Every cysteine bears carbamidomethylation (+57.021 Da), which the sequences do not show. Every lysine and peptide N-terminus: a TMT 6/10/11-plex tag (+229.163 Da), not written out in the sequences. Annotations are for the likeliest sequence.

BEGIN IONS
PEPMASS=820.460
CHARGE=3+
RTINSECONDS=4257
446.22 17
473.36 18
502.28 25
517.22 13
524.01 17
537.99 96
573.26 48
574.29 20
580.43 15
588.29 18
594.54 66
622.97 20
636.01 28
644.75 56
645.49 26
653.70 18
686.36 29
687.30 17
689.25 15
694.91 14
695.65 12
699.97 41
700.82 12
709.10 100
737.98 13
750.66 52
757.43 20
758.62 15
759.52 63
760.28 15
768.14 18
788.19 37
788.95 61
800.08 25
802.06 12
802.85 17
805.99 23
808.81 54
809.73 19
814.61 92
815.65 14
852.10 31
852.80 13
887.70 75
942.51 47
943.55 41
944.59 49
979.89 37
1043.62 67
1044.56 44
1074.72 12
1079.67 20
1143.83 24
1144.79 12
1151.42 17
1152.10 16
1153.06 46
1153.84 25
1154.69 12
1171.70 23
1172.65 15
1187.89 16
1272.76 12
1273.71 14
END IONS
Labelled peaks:
502.28 y4
573.26 y5
686.36 y6
757.43 y7
942.51 y9
1171.70 y11
1272.76 y12
473.36 b4++
1074.72 b5
537.99 b5++
594.54 b6++
709.10 b8++
759.52 b9++
852.10 b11++
887.70 b12++
979.89 b14++
1043.62 b15++ or y10
574.29 y5 iso1
1172.65 y11 iso1
Putative IDs: {"QKTEELTQTQGALAQAQR": "very high, 99%"}
Molecular formula: C98[13C]8H181N29[15N]2O35; Calculated monoisotopic mass: 2458.3545 Da; Explained intensity: 41%; Precursor neutral mass: 2458.358 Da

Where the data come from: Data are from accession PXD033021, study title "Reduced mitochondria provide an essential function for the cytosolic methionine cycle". Source species: Paratrimastix pyriformis. Sample details: material: cells; tmt channels: differential centrifugation subcellular fractions (LOPIT). The protease used was trypsin. Acquired on Orbitrap Fusion with CID. Expect fragment mass errors of up to 0.5 m/z.